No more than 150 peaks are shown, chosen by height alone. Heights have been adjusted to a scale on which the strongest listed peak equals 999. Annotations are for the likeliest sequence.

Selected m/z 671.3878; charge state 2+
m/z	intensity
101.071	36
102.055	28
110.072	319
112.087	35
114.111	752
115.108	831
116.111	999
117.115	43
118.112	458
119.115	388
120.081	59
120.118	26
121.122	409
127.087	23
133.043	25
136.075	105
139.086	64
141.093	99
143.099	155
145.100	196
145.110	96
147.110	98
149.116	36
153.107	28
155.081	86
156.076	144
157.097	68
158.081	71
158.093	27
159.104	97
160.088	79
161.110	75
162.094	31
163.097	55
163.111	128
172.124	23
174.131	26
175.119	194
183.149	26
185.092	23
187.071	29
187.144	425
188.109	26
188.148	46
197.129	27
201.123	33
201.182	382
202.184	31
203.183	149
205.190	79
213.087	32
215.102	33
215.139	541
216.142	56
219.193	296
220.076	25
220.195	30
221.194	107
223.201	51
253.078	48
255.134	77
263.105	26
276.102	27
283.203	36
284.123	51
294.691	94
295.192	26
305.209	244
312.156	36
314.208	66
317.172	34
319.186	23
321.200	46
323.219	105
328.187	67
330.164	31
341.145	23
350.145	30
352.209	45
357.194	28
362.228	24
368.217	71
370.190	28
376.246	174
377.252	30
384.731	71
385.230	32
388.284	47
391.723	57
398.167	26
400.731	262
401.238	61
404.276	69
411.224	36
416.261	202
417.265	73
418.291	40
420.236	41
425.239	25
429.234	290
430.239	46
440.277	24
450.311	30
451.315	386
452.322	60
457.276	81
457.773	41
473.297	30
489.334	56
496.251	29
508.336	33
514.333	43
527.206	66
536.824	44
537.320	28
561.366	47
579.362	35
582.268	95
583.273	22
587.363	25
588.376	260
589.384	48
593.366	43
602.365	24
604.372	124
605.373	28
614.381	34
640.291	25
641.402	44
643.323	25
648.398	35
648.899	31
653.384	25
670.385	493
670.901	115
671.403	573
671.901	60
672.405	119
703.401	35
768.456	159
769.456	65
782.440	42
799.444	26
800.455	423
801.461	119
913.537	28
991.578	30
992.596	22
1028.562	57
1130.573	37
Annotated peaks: 110.072 (Imm-H), 114.111 (reporter), 115.108 (reporter), 116.111 (reporter), 117.115 (reporter), 118.112 (reporter), 119.115 (reporter), 120.118 (reporter), 121.122 (reporter), 187.144 (a2), 188.148 (a2 isotope), 197.129 (b2-H2O), 215.139 (b2), 216.142 (b2 isotope), 314.208 (b3), 328.187 (int. LVD), 350.145 (int. PDH), 391.723 (y4-H2O 2+), 400.731 (y4 2+), 401.238 (a4), 411.224 (b4-H2O), 425.239 (int. VDIP), 429.234 (b4), 430.239 (b4 isotope), 451.315 (y1), 452.322 (y1 isotope), 457.276 (y5 2+), 457.773 (y5 2+ isotope), 588.376 (y2), 589.384 (y2 isotope), 703.401 (y3), 782.440 (y4-H2O), 800.455 (y4), 801.461 (y4 isotope), 913.537 (y5), 1028.562 (y6)
Possible identities:
1. TLVDIPDHK[iTRAQ8plex], near certain
Theoretical neutral mass: 1340.7607 Da | Precursor mass error: +0.3 ppm | Matched intensity: 49% | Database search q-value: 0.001 | Source protein: Beta-1,3-glucan-binding protein (C7M84_006714, A0A3R7PKG4) | Observed mass: 1340.761 Da | Order taken from the database: T1-L2

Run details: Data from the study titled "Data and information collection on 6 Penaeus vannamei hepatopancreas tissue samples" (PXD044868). Sample organism: Penaeus vannamei. Recorded for this sample: material: hepatopancreas; treatment: white spot syndrome virus infection; time: 12 h post infection. The peptides come from proteins digested with trypsin. Tandem mass spectra were obtained on Q Exactive HF.